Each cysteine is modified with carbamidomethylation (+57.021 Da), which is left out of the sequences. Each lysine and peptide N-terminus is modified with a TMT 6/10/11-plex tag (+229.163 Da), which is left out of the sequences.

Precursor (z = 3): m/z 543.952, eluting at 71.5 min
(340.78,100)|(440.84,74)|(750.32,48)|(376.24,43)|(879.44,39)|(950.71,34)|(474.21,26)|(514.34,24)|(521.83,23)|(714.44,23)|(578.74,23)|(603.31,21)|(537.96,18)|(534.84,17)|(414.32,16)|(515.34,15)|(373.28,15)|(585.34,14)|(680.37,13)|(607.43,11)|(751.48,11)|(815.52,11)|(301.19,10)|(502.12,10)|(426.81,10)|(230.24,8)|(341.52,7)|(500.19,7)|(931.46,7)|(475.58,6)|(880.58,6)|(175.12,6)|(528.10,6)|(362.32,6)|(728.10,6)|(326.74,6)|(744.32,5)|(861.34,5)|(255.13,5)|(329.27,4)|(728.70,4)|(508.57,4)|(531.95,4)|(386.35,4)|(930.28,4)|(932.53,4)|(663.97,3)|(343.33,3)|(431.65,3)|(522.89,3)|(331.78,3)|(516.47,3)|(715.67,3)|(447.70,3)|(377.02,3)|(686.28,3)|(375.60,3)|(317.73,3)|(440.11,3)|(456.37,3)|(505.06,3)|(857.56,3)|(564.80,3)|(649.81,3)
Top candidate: AIEHAEFEGIER
How sure: 99%
PTMs: only the fixed ones; Calculated mass: 1628.8361 Da; Matched intensity: 55%; Bond coverage: 10 of 11; Protein: CCT-beta (PAPYR_4665, A0ABQ8UPV6); Residues: 305-316; Precursor neutral mass: 1628.834 Da
Ions assigned: 175.12 = y1+ | 474.21 = y4+ | 603.31 = y5+ | 750.32 = y6+ | 879.44 = y7+ | 301.19 = b1+ | 414.32 = b2+ | 680.37 = b4+ | 340.78 = b4++ | 440.84 = b6++ | 514.34 = b7++ | 578.74 = b8++ | 607.43 = b9++ | 663.97 = b10++ | 585.34 = y5-H2O+ | 386.35 = a2+ | 537.96 = p-H2O+++

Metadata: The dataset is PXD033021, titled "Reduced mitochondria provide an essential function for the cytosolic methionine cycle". Biological source: Paratrimastix pyriformis. Sample conditions: material: cells; tmt channels: differential centrifugation subcellular fractions (LOPIT). The digestion used trypsin. The peptide ions were fragmented by CID; the mass spectrometer was Orbitrap Fusion. Low-resolution MS/MS; allow 0.5 m/z on fragment masses.